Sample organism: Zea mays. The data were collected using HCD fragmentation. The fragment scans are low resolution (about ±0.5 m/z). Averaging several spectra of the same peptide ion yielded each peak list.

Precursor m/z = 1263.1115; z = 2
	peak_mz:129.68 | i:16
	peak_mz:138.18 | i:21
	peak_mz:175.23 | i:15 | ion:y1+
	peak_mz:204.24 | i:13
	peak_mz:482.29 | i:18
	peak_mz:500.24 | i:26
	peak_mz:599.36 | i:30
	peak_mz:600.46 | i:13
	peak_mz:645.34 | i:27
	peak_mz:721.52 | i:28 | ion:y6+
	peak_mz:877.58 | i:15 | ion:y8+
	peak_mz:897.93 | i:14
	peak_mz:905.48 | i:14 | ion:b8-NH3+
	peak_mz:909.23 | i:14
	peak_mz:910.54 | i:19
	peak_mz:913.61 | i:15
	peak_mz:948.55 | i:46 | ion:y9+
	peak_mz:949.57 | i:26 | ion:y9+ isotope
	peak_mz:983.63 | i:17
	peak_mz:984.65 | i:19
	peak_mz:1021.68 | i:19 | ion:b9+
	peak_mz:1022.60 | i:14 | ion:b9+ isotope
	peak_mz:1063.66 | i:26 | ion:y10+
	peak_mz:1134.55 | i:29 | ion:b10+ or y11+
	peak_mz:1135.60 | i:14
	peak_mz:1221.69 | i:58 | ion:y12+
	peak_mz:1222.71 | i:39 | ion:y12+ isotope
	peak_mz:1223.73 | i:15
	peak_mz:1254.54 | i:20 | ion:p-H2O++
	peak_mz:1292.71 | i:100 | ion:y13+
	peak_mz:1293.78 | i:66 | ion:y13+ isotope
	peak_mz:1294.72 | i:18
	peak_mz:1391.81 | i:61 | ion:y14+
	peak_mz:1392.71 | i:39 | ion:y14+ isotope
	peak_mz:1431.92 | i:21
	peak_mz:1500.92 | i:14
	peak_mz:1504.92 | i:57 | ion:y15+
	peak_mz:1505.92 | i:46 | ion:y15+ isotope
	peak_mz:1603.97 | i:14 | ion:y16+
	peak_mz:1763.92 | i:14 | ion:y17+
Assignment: QSMSTVQC[Carbamidomethyl]VLVASADAGVSTQMVR
P(correct): 0.99
Could also be: none close
Mods: carbamidomethylation on C8 | Formula: C102H177N31O37S3 | Theoretical neutral mass: 2524.2084 Da | Order not shown by the fragments: Q1-Q7, S13-A14, G17-V18, S19-V23